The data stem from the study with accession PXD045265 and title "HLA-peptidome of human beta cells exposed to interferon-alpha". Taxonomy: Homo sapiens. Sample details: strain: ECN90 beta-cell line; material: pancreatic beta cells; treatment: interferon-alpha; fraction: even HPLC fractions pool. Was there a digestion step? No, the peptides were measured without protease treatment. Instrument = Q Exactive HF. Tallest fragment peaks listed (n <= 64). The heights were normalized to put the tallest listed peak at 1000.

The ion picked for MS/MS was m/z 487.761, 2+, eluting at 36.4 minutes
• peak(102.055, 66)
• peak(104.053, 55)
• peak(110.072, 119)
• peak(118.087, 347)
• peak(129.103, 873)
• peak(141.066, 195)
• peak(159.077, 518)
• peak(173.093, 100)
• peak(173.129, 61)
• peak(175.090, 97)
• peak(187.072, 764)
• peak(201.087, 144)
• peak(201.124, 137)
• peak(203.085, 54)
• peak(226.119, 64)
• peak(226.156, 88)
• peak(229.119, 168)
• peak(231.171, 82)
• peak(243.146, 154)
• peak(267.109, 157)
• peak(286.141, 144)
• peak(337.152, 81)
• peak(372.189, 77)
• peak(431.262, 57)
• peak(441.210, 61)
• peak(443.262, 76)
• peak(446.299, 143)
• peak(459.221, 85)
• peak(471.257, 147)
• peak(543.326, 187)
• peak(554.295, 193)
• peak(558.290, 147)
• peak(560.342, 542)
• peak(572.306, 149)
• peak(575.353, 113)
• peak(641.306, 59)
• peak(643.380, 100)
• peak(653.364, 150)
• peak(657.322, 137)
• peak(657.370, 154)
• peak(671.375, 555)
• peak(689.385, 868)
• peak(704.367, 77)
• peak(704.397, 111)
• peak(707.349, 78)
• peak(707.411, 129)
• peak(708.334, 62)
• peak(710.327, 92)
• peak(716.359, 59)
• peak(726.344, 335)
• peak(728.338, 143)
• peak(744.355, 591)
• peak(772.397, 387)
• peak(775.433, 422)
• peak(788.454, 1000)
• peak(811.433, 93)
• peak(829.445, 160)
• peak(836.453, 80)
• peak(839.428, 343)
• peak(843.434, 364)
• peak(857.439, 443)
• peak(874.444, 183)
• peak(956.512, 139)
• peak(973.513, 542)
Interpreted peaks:
  118.087 y1
  231.171 y2
  446.299 y4
  560.342 y5
  689.385 y6
  788.454 y7
  187.072 b2
  286.141 b3
  657.322 b6
  744.355 b7
  857.439 b8
  671.375 y6-H2O
  726.344 b7-H2O
  839.428 b8-H2O
  159.077 a2
  716.359 a7
  829.445 a8
  173.129 internal SL-CO
  201.124 internal SL
  229.119 internal EV
  243.146 internal NK
  372.189 internal ENK
  443.262 internal NKSL
  459.221 internal ENKS
  471.257 internal VENK
  102.055 imm E
Possible sequences:
#1 GEVENKSLV | high, 99%
Modifications: none; Molecular formula: C41H71N11O16; Calculated mass: 973.5080 Da; Intensity explained: 56%; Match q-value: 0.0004; From protein: A-kinase anchor protein 17A (AKAP17A, Q02040); Taxon: Homo sapiens; Measured neutral mass: 973.507 Da